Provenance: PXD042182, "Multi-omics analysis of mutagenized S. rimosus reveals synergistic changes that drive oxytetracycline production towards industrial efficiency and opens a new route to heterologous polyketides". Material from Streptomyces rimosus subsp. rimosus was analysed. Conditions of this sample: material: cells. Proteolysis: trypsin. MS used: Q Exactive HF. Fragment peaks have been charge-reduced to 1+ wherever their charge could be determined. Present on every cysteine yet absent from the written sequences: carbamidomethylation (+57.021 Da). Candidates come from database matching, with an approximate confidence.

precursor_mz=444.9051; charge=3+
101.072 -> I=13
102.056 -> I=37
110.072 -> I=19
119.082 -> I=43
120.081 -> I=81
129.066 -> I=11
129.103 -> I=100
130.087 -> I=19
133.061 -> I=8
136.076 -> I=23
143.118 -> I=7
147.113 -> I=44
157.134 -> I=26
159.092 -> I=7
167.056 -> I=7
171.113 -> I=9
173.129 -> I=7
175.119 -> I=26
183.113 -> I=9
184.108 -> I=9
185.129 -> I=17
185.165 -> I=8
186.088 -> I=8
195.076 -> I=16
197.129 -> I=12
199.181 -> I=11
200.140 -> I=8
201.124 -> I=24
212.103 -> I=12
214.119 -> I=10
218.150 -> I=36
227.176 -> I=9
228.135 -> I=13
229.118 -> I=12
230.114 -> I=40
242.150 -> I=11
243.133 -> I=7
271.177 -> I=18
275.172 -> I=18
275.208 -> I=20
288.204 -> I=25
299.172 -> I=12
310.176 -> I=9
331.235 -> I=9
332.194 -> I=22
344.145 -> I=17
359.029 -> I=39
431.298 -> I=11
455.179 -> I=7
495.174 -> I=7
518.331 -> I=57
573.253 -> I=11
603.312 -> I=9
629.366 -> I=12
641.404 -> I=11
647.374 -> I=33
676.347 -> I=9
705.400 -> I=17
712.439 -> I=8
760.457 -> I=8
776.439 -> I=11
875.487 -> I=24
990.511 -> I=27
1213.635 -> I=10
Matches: {"TQLDDLESGVKK": "99%"}
Modifications: none
Error: +0.2 ppm
From protein: ESAT-6-like protein (esxA, A0ABY3YXD0)
Residues: 28-39
Taxon: Streptomyces rimosus
Residues the ladder does not order: T1-Q2, G9-V10
Interpreted peaks: {"immonium Q": 101.072, "immonium E": 102.056, "y1-H2O": 129.103, "y1-NH3": 130.087, "y1": 147.113, "b2-H2O": 212.103, "b2": 230.114, "y2": 275.208, "LDD internal": 344.145, "y4": 431.298, "y5": 518.331, "b5": 573.253, "y6-H2O": 629.366, "y6": 647.374, "y7": 760.457, "y8": 875.487, "y9": 990.511, "y11-H2O": 1213.635}